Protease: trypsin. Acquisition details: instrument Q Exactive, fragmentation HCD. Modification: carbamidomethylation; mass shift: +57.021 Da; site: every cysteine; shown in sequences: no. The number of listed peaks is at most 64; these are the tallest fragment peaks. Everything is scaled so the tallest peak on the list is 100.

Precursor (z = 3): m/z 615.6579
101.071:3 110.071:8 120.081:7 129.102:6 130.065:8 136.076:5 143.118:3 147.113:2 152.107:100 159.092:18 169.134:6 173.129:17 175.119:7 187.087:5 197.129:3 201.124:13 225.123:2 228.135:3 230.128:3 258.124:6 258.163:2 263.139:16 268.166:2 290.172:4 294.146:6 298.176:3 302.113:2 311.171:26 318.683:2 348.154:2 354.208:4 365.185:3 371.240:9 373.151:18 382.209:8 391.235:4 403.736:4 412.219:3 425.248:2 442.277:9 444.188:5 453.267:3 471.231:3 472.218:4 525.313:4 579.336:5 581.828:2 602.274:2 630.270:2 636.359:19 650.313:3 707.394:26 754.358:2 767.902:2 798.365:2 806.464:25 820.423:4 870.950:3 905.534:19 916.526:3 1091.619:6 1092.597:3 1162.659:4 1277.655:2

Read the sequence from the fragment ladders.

The precursor's neutral mass is 1843.952 Da, given m/z 615.6579 and charge 3+.

y-ion ladder, read starting at the C-terminus, from H2O plus a proton (19.018):
y1 175.119: +156.101 = R
y3 371.240: +196.121 = maybe P + V; order not shown
y4 442.277: +71.037 = A
y5 579.336: +137.059 = H
y6 636.359: +57.023 = G
y7 707.394: +71.035 = A
y8 806.464: +99.070 = V
y9 905.534: +99.070 = V
y10 1091.619: +186.085 = W
y11 1162.659: +71.040 = A
What is left from the last y ion to MH+: 682.30 = an unresolved gap

In the b series, reading runs from the N-terminus and begins at a proton (1.007):
b ion 311.171: +310.164 = an unresolved gap
b ion 382.209: +71.038 = A
b ion 754.358: +372.149 = possibly W + W

Across the two ladders, b 382.209 to the complement of y 1162.659: 301.10 = maybe D + W; order not shown

Sequence with mass gaps: <310.164>A<301.10>AWVVAGHA<196.121>R.

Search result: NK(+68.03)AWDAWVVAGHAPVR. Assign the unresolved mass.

Gap 310.164 -> NK(+68.03) (310.164)
Gap 301.10 -> WD (301.106)
Gap 196.121 -> PV (196.121)
Calculated mass 1843.948 Da; observed 1843.952 Da.

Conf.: strong, 90%
Fragment ions: 707.394: y7 | 311.171: b2 | 806.464: y8 | 905.534: y9 | 636.359: y6 | 159.092: imm. W | 373.151: internal AWD | 371.240: y3 | 442.277: y4 | 110.071: imm. H | 382.209: b3 | 175.119: y1 | 1091.619: y10 | 258.124: internal AW | 294.146: b2-NH3 | 169.134: internal PV-CO | 579.336: y5 | 444.188: internal AWDA | 472.218: internal DAWV | 403.736: y8++ | 1162.659: y11 | 290.172: y5++ | 365.185: b3-NH3 | 228.135: internal VAG | 197.129: internal PV | 230.128: internal AW-CO | 453.267: y9++ | 302.113: internal WD | 268.166: internal K(+68.03)A | 767.902: y14++ | 318.683: y6++ | 425.248: y4-NH3 | 581.828: y11++ | 754.358: b6